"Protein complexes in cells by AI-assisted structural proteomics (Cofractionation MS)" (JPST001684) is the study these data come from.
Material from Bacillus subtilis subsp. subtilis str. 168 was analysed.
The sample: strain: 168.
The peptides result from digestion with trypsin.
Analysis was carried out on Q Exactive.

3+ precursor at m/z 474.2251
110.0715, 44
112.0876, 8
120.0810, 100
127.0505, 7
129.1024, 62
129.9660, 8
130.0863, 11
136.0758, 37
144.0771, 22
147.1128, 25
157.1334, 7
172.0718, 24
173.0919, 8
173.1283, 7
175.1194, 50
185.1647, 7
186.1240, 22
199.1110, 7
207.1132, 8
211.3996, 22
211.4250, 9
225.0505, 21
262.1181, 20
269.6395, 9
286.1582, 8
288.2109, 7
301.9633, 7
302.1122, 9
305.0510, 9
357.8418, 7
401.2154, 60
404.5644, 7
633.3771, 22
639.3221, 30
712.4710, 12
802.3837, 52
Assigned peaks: y1+ (175.1194); y3+ (401.2154); y4++ (269.6395); y5+ (639.3221); y6+ (802.3837); b2+ (172.0718); a2+ (144.0771); FN internal (262.1181); imm. H (110.0715); imm. R-NH3 (112.0876); imm. F (120.0810); imm. Y (136.0758)
ID: NGSFNVYTHPER 0.99
PTMs: none
Elemental formula: C62H89N19O20
Theoretical neutral mass: 1419.6531 Da
Precursor error: +0.2 ppm
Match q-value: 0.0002
From protein: Sulfur carrier protein FdhD (fdhD, P39756)
Residues: 248-259
Neutral mass: 1419.653 Da
Order not shown by the fragments: N1-G2, S3-V6, P10-E11